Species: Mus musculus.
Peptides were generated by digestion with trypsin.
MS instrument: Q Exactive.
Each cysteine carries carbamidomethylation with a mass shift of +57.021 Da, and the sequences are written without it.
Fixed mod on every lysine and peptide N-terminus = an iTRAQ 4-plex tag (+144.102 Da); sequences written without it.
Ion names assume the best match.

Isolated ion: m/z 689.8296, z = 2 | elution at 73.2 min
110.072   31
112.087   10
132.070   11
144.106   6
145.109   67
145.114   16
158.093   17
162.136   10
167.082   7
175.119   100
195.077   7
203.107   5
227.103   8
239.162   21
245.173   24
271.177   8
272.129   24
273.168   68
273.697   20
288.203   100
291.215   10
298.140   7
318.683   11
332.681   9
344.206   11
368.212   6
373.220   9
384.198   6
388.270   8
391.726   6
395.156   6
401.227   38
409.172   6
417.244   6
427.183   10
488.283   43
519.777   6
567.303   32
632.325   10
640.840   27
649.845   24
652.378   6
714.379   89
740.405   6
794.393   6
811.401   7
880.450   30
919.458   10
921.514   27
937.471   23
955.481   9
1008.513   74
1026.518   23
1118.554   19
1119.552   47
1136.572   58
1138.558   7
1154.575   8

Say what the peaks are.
[(112.087, "Imm-R-NH3"), (145.109, "whole tag"), (158.093, "y1-NH3"), (175.119, "y1"), (227.103, "internal PE"), (245.173, "a1"), (271.177, "y2-NH3"), (273.168, "b1"), (288.203, "y2"), (298.140, "internal PEA"), (344.206, "b2"), (384.198, "b3-NH3"), (401.227, "b3"), (417.244, "y3"), (427.183, "internal PEAE"), (488.283, "y4"), (567.303, "b5-H3PO4"), (640.840, "p-H3PO4(2+)"), (714.379, "y6"), (880.450, "y8-H3PO4"), (937.471, "y9-H3PO4"), (1008.513, "y10-H3PO4")]

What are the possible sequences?
QAGPS[Phospho]PEAELR [near certain, 99%]

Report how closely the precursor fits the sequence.
Taking 689.8278 as the calculated m/z, the error equals +2.5 ppm.

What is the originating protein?
Ribosome biogenesis regulatory protein homolog (Rrs1, Q9CYH6), residues 52 to 62.

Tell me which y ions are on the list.
y1, y2, y3, y4 and y6.